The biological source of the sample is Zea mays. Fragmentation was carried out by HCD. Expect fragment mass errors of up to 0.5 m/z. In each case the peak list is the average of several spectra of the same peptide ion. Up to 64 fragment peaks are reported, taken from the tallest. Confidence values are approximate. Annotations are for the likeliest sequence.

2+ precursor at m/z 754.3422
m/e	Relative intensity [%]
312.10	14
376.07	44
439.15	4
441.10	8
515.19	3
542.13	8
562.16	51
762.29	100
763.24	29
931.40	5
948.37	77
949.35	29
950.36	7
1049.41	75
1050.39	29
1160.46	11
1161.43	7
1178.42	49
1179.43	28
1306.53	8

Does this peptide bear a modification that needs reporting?
Nope.

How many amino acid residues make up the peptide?
The peptide is 13 residues long.

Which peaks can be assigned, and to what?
{"376.07": "y3", "562.16": "y5", "762.29": "y7", "948.37": "y8", "1049.41": "y9", "1178.42": "y10", "1306.53": "y11", "931.40": "y8-NH3", "1160.46": "y10-H2O", "312.10": "b3-H2O", "441.10": "b4-H2O", "542.13": "b5-H2O", "763.24": "y7 iso1", "949.35": "y8 iso1", "1050.39": "y9 iso1", "1179.43": "y10 iso1"}

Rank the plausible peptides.
NSQETWSLADNSR
Confidence in the match: firm